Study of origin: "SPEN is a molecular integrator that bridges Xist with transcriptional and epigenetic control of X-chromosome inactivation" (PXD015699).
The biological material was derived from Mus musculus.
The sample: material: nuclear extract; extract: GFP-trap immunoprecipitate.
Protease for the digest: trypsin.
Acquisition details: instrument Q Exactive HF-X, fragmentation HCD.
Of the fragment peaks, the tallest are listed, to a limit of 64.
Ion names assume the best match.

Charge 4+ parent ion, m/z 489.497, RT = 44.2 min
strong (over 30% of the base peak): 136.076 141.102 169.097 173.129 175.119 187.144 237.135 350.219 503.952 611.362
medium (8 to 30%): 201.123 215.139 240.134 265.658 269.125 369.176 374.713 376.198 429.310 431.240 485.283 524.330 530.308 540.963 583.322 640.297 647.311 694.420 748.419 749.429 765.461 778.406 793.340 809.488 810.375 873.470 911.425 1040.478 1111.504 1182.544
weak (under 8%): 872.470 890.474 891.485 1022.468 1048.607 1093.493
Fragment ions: 136.076: Y immonium | 237.135: b2 | 240.134: PAA internal | 265.658: b5-H2O^2+ | 350.219: b3 | 369.176: PAAE internal | 431.240: y3 | 530.308: b5-H2O | 640.297: y11^2+ | 647.311: y5 | 810.375: y6 | 911.425: y7 | 1022.468: y8-H2O | 1040.478: y8 | 1093.493: y9-H2O | 1111.504: y9 | 1182.544: y10
Peptide call: VHLPTQPAAETYSEFHK
Est. probability: 0.99
Modified residues: none
Monoisotopic mass: 1953.9585 Da
Explained intensity: 39%
Cleavages seen: 10 of 16
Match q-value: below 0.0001
From protein: BCL-6 corepressor (Bcor, Q8CGN4)
Protein positions: 343-359
Precursor neutral mass: 1953.959 Da